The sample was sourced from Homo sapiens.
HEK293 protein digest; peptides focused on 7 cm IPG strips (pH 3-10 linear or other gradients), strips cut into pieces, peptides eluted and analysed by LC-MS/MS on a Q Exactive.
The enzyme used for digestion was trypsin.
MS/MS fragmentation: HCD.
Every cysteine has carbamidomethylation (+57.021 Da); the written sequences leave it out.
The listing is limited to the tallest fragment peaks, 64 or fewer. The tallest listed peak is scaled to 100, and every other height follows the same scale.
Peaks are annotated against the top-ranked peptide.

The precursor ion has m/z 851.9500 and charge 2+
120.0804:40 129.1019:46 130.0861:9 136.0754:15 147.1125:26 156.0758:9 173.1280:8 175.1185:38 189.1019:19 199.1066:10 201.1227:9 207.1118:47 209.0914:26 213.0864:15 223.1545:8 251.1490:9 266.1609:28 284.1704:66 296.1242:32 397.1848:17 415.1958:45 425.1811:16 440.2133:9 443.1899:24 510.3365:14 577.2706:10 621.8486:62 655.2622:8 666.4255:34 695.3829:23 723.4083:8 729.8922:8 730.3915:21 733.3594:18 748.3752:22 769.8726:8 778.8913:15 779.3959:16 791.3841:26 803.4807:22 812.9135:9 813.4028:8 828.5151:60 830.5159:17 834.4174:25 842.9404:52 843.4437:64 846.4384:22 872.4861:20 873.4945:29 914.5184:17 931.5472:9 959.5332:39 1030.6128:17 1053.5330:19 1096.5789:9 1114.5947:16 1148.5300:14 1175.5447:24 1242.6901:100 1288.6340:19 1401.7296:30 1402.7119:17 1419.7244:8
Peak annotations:
y1 +K: 147.1125
y2 +H: 284.1704
y4 +LI: 510.3365
y6 +GV: 666.4255
y7 +H: 803.4807
y8 +Q: 931.5472
y9 +V: 1030.6128
y11 +PD: 1242.6901
y11²⁺: 621.8486
y12²⁺ +F: 695.3829
b13: 1419.7244
b14²⁺ +H: 778.8913
y1-H2O: 129.1019
y1-NH3: 130.0861
y2-H2O: 266.1609
y8-NH3: 914.5184
y13-H2O²⁺: 729.8922
y13-NH3²⁺: 730.3915
b2-H2O: 209.0914
b3-H2O: 296.1242
b4-H2O: 443.1899
b6-H2O: 655.2622
b11-H2O: 1175.5447
b12-H2O: 1288.6340
b13-NH3: 1402.7119
a2: 199.1066
precursor-H2O²⁺: 842.9404
precursor-NH3²⁺: 843.4437
internal PD: 213.0864
internal IH-CO: 223.1545
internal IH: 251.1490
internal PDVQ: 440.2133
internal PDVQH: 577.2706
immonium F: 120.0804
b14²⁺ 13C: 779.3959
Leading candidate: EPSFPDVQHGVLIHK
Match probability: 0.99
Formula: C78H119N21O22 | Precursor error: +0.9 ppm | Source protein: Serine protease HTRA2, mitochondrial (HTRA2, O43464) | Residues: 381-395 | Precursor neutral mass: 1701.885 Da | Order not shown by the fragments: E1-S3, P5-D6, G10-V11